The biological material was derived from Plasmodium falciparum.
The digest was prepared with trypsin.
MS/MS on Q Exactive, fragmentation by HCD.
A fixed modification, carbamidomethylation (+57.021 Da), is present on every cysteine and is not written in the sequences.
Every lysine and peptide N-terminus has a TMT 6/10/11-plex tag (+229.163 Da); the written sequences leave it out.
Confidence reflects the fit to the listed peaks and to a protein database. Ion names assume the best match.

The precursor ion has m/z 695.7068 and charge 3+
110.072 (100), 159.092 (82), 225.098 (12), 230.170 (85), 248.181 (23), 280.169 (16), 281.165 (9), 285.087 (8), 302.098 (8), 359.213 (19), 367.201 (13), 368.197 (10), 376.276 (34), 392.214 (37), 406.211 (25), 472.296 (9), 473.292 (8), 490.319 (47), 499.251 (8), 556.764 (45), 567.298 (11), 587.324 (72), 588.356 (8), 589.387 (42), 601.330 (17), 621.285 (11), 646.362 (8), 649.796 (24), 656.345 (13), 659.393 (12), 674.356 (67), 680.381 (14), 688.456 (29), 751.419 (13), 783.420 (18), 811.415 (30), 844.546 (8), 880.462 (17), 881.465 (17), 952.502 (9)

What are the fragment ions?
110.072: H immonium, 159.092: W immonium, 225.098: internal SH, 230.170: cleaved tag, 302.098: internal DEG, 359.213: b(1), 376.276: y(1), 406.211: b(5)^2, 472.296: b(2), 473.292: y(2)-17, 490.319: y(2), 499.251: b(6)^2, 556.764: b(7)^2, 587.324: b(3), 589.387: y(3), 621.285: b(8)^2, 646.362: a(4), 649.796: b(9)^2, 656.345: b(4)-18, 674.356: b(4), 688.456: y(4), 783.420: a(5), 811.415: b(5), 844.546: y(6)

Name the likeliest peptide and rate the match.
- EIDSHWDEGVVVNK: high

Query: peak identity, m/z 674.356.
m/z 674.356: b(4), the first 4 residues (EIDS), charge 1+.

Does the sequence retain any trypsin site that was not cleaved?
No missed cleavages.

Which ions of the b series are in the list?
b1, b2, b3, b4, b5, b6, b7, b8 and b9.

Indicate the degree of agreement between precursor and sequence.
A theoretical m/z of 695.7054 puts the error at +2.0 ppm.